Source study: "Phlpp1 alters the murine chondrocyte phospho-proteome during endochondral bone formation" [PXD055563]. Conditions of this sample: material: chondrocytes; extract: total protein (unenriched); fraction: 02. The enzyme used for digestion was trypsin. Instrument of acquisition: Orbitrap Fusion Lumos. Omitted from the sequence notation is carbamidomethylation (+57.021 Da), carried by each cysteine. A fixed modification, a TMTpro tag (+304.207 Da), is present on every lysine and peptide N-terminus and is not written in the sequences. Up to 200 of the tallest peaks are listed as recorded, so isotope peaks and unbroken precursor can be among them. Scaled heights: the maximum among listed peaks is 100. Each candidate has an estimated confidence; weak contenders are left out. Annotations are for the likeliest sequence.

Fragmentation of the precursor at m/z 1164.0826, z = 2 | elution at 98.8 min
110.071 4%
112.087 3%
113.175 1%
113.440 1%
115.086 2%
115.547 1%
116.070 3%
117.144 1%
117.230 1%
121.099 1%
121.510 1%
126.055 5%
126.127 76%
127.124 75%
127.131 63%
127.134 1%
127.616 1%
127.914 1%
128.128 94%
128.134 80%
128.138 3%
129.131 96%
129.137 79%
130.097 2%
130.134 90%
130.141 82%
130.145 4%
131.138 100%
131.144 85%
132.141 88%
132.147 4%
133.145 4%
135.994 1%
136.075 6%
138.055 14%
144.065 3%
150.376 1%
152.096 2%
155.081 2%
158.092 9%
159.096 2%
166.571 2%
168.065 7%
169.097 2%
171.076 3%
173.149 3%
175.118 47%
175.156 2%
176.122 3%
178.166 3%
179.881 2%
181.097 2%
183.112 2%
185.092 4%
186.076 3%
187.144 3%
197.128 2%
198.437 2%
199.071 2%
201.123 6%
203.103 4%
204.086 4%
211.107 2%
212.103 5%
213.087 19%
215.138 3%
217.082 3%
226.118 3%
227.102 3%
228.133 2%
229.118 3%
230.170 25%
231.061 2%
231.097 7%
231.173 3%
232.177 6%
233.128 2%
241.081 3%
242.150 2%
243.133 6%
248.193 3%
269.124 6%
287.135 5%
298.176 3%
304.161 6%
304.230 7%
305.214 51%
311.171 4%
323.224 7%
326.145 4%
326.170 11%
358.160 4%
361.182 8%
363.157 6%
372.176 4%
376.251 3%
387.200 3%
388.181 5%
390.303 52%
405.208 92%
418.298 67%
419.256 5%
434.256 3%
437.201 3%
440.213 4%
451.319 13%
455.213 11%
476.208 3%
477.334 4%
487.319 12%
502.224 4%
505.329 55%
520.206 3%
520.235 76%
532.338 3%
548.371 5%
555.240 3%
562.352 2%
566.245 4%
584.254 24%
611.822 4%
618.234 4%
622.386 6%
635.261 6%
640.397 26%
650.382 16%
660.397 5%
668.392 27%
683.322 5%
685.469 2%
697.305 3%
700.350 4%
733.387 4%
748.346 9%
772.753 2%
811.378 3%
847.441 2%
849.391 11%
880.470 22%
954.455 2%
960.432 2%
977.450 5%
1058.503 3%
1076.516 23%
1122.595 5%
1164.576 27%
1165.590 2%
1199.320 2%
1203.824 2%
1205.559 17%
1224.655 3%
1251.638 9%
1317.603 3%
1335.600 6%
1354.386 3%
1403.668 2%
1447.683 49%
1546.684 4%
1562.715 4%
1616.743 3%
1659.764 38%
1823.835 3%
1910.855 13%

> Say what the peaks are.
m/z 112.087: imm(R-NH3)
m/z 126.127: reporter ion
m/z 127.124: reporter ion
m/z 127.131: reporter ion
m/z 127.134: reporter ion
m/z 128.128: reporter ion
m/z 128.134: reporter ion
m/z 128.138: reporter ion
m/z 129.131: reporter ion
m/z 129.137: reporter ion
m/z 130.134: reporter ion
m/z 130.141: reporter ion
m/z 130.145: reporter ion
m/z 131.138: reporter ion
m/z 131.144: reporter ion
m/z 132.141: reporter ion
m/z 132.147: reporter ion
m/z 133.145: reporter ion
m/z 136.075: imm(Y)
m/z 158.092: y1-NH3
m/z 159.096: y1-NH3 isotope
m/z 175.118: y1
m/z 176.122: y1 isotope
m/z 185.092: int(PD-CO)
m/z 187.144: int(TL-CO)
m/z 197.128: int(TL-H2O)
m/z 199.071: int(DT-H2O)
m/z 201.123: int(DL-CO)
m/z 203.103: int(TE-CO)
m/z 213.087: int(PD)
m/z 215.138: int(TL)
m/z 217.082: int(DT)
m/z 228.133: int(VQ)
m/z 229.118: int(DL)
m/z 231.061: int(DD)
m/z 231.097: int(TE)
m/z 243.133: int(LE)
m/z 287.135: y2-NH3
m/z 304.161: y2
m/z 305.214: whole tag
m/z 326.170: int(PDL)
m/z 358.160: int(DLE)
m/z 372.176: int(LEE)
m/z 387.200: y3-H2O
m/z 388.181: y3-NH3
m/z 390.303: a1
m/z 405.208: y3
m/z 418.298: b1
m/z 455.213: int(PDLE)
m/z 477.334: a2
m/z 487.319: b2-H2O
m/z 502.224: y4-H2O
m/z 505.329: b2
m/z 520.235: y4
m/z 584.254: int(PDLEE)
m/z 618.234: y5-NH3
m/z 635.261: y5
m/z 640.397: a3
m/z 650.382: b3-H2O
m/z 668.392: b3
m/z 683.322: int(PDLEEV)
m/z 748.346: y6
m/z 849.391: y7
m/z 880.470: b5
m/z 960.432: y8-NH3
m/z 977.450: y8
m/z 1058.503: y9-H2O
m/z 1076.516: y9
m/z 1122.595: b7
m/z 1205.559: y10
m/z 1251.638: b8
m/z 1447.683: y12
m/z 1562.715: y13
m/z 1659.764: y14

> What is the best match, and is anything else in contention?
{"ISYPDLEEVQTLDDTER": "99%"}

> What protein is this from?
Deoxyuridine 5'-triphosphate nucleotidohydrolase (Dut, Q9CQ43), residues 135 to 151.

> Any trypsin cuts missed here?
None present.

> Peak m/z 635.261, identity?
m/z 635.261 is assigned as y5, that is, the last 5 residues (DDTER), charge 1+.